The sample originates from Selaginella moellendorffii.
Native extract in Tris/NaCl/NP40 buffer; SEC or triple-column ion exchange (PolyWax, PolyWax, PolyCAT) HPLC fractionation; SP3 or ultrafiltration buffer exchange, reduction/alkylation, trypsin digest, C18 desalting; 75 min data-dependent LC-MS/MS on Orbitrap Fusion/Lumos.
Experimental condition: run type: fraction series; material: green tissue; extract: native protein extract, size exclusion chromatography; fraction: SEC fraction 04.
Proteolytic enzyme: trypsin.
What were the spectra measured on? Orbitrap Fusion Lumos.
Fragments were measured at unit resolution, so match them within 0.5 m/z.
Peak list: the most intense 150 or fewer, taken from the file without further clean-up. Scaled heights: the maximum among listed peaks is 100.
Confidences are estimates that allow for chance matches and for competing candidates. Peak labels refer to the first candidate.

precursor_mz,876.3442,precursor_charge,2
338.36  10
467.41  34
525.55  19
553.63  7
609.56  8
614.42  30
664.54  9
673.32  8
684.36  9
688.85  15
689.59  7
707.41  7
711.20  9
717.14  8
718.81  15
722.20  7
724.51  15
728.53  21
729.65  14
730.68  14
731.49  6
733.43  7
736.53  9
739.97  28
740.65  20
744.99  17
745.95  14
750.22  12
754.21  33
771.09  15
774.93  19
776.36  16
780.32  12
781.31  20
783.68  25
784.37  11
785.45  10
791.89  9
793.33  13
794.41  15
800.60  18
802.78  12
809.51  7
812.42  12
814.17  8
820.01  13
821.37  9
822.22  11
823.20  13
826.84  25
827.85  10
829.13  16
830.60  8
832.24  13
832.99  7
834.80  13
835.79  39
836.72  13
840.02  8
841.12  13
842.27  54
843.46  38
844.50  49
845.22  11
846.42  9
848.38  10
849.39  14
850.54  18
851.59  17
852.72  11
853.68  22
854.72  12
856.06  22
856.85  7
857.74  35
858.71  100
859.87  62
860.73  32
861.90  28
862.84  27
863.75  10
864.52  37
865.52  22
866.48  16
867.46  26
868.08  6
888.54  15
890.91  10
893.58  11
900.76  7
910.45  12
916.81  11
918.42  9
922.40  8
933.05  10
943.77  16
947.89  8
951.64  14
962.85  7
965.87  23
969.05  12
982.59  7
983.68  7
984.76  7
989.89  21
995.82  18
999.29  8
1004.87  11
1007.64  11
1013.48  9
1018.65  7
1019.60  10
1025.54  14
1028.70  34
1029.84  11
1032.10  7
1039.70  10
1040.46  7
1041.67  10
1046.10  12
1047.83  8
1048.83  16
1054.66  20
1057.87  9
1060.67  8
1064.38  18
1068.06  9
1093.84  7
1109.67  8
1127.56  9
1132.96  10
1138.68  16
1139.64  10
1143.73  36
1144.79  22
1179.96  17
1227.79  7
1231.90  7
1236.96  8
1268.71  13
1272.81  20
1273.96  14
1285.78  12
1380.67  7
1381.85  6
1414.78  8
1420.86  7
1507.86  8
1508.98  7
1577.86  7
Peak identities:
338.36,y2+
467.41,y3+
614.42,y4+
728.53,y5+
842.27,y6+
1028.70,y7+
1143.73,y8+
1272.81,y9+
724.51,b6+
910.45,b7+
1138.68,b9+
1414.78,b11+
1577.86,b12+
707.41,b6-NH3+
867.46,p-H2O++
1029.84,y7+ isotope
1139.64,b9+ isotope
1144.79,y8+ isotope
1273.96,y9+ isotope
Interpretation: M(ox)NSMEDWNNFEYR
ID confidence: medium
Lower-ranked matches: MNSM(ox)EDWNNFEYR [very low]
The peaks do not settle the modification site.
Protein match: NADH dehydrogenase subunit 7 (ndhH, C7B2J8) | Species: Selaginella moellendorffii | Neutral mass: 1750.674 Da